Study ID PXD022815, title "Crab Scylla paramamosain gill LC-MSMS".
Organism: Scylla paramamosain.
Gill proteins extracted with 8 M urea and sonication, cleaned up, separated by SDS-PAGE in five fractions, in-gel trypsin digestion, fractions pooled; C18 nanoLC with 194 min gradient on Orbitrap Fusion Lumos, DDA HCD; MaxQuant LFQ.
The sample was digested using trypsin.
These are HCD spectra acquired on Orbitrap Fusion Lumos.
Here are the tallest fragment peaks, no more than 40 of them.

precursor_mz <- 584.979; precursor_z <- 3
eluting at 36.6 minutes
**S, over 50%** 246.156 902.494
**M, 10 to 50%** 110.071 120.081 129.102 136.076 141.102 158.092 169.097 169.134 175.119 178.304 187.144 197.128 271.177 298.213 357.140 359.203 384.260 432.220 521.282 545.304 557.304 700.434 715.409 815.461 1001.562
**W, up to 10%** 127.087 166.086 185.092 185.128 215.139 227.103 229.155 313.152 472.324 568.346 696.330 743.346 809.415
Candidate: TIDTHAGLASAGLLADAR
Match confidence: high, 90%
Lower-ranked matches: none found
PTMs: none
Intensity explained: 32%
Backbone bonds with an ion: 8 of 17
Protein's organism: Scylla paramamosain
Observed mass: 1751.915 Da
Specificity: one end was not made by the enzyme
Order taken from the database: T1-I2, D3-G7, A9-A11, G12-L13, A15-D16
Fragment matches:
- 246.156: y2+
- 175.119: y1+
- 545.304: y5+
- 110.071: imm(H)
- 187.144: a2+
- 197.128: b2-H2O+
- 715.409: y7+
- 432.220: y4+
- 298.213: int(LLA)
- 158.092: y1-NH3+
- 696.330: b7+
- 809.415: b8+
- 215.139: b2+